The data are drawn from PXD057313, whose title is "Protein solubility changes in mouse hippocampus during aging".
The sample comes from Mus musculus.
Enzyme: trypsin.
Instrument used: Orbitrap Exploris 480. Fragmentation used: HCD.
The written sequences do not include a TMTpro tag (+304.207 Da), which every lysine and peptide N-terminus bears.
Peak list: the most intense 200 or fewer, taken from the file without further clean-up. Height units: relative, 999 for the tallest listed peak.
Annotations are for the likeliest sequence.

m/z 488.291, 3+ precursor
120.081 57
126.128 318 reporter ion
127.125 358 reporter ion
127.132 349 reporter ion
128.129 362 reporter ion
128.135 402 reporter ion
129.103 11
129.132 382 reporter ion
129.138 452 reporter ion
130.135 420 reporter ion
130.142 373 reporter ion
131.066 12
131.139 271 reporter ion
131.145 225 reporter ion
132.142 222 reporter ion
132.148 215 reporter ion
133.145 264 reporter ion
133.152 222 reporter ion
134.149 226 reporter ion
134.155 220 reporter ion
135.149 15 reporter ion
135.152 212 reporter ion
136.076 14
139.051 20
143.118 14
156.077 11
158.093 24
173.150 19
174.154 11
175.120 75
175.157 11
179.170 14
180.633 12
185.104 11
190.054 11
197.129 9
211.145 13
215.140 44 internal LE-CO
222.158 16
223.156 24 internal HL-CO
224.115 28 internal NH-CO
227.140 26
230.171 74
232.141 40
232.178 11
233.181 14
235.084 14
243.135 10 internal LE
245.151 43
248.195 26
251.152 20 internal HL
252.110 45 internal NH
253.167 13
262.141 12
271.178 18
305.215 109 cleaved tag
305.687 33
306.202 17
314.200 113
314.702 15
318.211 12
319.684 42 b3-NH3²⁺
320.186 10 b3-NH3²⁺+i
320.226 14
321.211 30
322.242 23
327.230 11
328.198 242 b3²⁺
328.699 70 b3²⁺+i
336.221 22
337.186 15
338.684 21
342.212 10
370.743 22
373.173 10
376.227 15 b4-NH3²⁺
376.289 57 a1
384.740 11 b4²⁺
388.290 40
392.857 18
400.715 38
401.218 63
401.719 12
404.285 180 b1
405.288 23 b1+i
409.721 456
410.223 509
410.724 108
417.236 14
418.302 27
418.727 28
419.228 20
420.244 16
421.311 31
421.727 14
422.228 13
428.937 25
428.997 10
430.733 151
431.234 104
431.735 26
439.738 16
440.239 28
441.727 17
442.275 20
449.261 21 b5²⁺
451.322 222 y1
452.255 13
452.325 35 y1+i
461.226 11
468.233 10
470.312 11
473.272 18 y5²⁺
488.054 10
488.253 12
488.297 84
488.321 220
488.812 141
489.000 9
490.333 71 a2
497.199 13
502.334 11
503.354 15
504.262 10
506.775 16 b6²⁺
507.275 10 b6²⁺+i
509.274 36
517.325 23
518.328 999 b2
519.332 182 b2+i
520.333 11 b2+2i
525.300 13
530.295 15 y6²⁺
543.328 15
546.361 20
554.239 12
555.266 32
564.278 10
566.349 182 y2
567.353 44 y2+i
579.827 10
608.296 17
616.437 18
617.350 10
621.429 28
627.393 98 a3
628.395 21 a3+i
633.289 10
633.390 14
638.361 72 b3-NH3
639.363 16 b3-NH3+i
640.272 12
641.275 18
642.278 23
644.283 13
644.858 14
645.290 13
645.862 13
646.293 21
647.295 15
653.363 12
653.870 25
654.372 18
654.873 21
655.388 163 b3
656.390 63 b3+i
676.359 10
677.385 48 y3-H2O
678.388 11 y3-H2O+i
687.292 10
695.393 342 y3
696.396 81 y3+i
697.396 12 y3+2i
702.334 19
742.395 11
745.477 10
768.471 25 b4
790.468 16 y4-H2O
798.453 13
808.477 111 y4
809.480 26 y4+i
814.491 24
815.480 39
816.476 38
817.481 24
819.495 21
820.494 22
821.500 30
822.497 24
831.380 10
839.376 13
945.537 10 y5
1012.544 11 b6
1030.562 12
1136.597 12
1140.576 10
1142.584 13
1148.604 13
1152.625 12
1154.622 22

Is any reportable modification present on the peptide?
No, none to report.

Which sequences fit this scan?
VNHLEDK
Confidence: 0.99